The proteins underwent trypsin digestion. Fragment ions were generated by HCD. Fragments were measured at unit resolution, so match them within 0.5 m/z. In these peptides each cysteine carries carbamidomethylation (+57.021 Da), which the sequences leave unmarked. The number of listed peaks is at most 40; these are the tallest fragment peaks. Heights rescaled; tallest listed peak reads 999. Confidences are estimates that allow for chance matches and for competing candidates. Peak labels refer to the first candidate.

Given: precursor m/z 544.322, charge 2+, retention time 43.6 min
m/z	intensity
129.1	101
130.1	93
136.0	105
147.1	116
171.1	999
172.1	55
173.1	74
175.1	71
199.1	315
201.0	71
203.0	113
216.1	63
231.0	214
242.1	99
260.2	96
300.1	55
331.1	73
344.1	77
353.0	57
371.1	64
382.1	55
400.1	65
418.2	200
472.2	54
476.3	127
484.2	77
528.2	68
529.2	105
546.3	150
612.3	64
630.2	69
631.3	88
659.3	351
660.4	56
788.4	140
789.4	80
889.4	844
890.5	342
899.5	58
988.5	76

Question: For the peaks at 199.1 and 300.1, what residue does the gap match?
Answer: Observed 101.0, residue mass 101.0, matched to threonine (T).

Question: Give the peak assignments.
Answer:
m/z 171.1: a(2)
m/z 889.4: y(8)
m/z 659.3: y(6)
m/z 890.5: y(8) iso1
m/z 199.1: b(2)
m/z 418.2: y(4)
m/z 546.3: y(5)
m/z 788.4: y(7)
m/z 147.1: y(1)
m/z 529.2: y(5)-NH3
m/z 129.1: y(1)-H2O
m/z 242.1: y(2)-H2O
m/z 260.2: y(2)
m/z 789.4: y(7) iso1
m/z 988.5: y(9)
m/z 331.1: y(3)
m/z 528.2: y(5)-H2O
m/z 660.4: y(6) iso1
m/z 300.1: b(3)

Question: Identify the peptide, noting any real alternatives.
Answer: VVTELQSALK
Estimated confidence: high, 99%

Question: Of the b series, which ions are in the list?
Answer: b2 and b3.

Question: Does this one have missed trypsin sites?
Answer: It has none.

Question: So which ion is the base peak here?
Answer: The peak at m/z 171.1 belongs to a(2), i.e. the first 2 residues (VV), charge 1+, minus CO.